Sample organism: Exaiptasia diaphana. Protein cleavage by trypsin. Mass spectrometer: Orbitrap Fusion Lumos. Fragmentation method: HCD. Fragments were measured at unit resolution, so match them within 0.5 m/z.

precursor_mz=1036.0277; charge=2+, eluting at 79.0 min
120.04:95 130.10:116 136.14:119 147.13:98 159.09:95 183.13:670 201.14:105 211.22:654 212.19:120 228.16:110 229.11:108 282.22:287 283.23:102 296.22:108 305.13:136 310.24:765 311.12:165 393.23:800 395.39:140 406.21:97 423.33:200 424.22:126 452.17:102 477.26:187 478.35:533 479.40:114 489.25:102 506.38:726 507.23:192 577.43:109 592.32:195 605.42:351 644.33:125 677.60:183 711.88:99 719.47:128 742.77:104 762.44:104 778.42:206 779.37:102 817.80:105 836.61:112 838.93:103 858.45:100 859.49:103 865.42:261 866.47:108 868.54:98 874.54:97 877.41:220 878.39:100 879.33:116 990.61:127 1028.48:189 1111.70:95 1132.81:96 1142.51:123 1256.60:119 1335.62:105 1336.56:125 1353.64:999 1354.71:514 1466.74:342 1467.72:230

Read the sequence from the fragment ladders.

From precursor m/z 1036.0277 and charge 2+, the neutral mass comes to 2070.041 Da.

y ladder, read from the C-terminal end, beginning with water plus a proton (19.018):
y1 147.13: +128.11 = K/Q
y3 305.13: +158.00 = perhaps A + S, or G + T (order unknown)
y4 406.21: +101.08 = T
y5 477.26: +71.05 = A
y6 592.32: +115.06 = D
y7 778.42: +186.10 = W
y8 865.42: +87.00 = S
y9 1028.48: +163.06 = Y
y10 1142.51: +114.03 = N
y11 1256.60: +114.09 = N
y12 1353.64: +97.04 = P
y13 1466.74: +113.10 = L/I
Remaining mass between the last y ion and MH+: 604.31 = a gap, left open

b series, read from the N-terminus, beginning at a proton (1.007):
b(n) 183.13: +182.12 = a gap, left open
b(n) 296.22: +113.09 = L/I
b(n) 393.23: +97.01 = P
b(n) 506.38: +113.15 = L/I
b(n) 605.42: +99.04 = V

Partial sequence: (182.12 Da)LPLVLPNNYSWDAT(158.00 Da)(K/Q). L = Leu or Ile.

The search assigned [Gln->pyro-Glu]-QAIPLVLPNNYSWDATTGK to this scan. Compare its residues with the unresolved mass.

[Gln->pyro-Glu]-QA accounts for the 182.12 gap (calc. 182.069).
TG accounts for the 158.00 gap (calc. 158.069).
Its calculated mass is 2070.042 Da, and the precursor gives 2070.041.

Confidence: 99%
Marked peaks: y1-NH3 (130.10); imm. Y (136.14); y1 (147.13); imm. W (159.09); b2 (183.13); b3 (296.22); y3 (305.13); b4 (393.23); y4 (406.21); y5 (477.26); a5 (478.35); b5-NH3 (489.25); b5 (506.38); b5 M+1 (507.23); a6 (577.43); y6 (592.32); b6 (605.42); y12++ (677.60); y7 (778.42); y7 M+1 (779.37); y8 (865.42); y8 M+1 (866.47); y9 (1028.48); y10 (1142.51); y11 (1256.60); y12-H2O (1335.62); y12 (1353.64); y12 M+1 (1354.71); y13 (1466.74); y13 M+1 (1467.72)